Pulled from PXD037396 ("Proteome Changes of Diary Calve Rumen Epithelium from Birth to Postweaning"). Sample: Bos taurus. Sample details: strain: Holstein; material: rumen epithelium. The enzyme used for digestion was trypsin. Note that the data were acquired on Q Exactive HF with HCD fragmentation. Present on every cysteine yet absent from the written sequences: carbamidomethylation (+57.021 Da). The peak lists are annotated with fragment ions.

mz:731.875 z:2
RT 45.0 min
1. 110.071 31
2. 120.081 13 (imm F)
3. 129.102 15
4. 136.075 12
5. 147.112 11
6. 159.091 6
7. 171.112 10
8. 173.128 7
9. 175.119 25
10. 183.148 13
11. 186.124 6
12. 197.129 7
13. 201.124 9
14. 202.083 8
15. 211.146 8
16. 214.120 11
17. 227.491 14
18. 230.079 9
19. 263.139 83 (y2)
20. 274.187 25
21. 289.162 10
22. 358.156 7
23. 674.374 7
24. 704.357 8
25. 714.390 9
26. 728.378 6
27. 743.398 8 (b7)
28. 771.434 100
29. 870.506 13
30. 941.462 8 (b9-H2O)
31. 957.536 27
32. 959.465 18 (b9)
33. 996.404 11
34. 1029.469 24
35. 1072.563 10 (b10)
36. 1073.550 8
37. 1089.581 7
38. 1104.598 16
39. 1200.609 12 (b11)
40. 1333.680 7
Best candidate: KSVEEVASEIQPF
Probability correct: 90%
Mods: none; Share of listed intensity explained: 24%; Backbone bonds with an ion: 4 of 12; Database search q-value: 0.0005; Protein match: Desmoplakin (DSP, E1BKT9); Protein positions: 2009-2021; Cleavage: one end was not made by the enzyme